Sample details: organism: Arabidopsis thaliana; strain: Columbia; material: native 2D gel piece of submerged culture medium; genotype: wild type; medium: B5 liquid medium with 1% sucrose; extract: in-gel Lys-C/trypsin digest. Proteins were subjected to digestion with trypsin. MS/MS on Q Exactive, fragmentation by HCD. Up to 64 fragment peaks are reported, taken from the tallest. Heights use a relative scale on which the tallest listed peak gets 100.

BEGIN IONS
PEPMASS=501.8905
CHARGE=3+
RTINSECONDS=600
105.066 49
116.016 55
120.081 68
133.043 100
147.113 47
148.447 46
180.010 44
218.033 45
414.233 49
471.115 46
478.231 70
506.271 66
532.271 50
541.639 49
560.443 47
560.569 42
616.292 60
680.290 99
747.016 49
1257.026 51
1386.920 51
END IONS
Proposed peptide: RTTFSC[+57.0215]ASDSPM[+15.9949]K (90%)
PTMs: carbamidomethylation on C6 and oxidation on M12; Chemical formula: C60H98N18O23S2; Theoretical neutral mass: 1502.6494 Da; Mass error: +0.2 ppm; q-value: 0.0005; Measured neutral mass: 1502.650 Da; Order not shown by the fragments: R1-F4, S5-A7, S8-D9, S10-M12
Ion assignments:
imm(F): 120.081
imm(C(cam)): 133.043
y1+: 147.113
y4-CH4SO+: 414.233
y4+: 478.231
b4+: 506.271
y6-CH4SO+: 616.292
y6+: 680.290